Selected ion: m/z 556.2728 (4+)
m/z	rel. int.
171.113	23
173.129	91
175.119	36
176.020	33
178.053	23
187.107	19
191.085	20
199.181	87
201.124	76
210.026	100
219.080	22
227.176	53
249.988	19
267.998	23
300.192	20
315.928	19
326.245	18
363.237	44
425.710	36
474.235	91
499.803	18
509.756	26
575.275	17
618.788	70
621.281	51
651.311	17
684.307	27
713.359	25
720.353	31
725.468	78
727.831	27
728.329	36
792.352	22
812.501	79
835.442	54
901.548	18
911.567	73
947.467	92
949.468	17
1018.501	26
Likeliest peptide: IIVAGGQESMSMAPHC[Carbamidomethyl]QHLR
How sure: 99%
Modifications: carbamidomethylation on C16; Molecular formula: C92H152N30O28S3; Monoisotopic mass: 2221.0554 Da; Mass error: +3.0 ppm; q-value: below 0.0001; Neutral mass: 2221.062 Da
Identified fragments: 175.119 [y1]; 199.181 [a2]; 227.176 [b2]; 326.245 [b3]; 425.710 [y6²⁺]; 474.235 [y7²⁺]; 509.756 [y8²⁺]; 575.275 [y9²⁺]; 618.788 [y10²⁺]; 684.307 [y11²⁺]; 713.359 [y5]; 727.831 [y12²⁺]; 728.329 [y12²⁺ 13C]; 792.352 [y13²⁺]; 947.467 [y7]; 1018.501 [y8]

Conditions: Digestion was done with trypsin. The measurements were made on Q Exactive.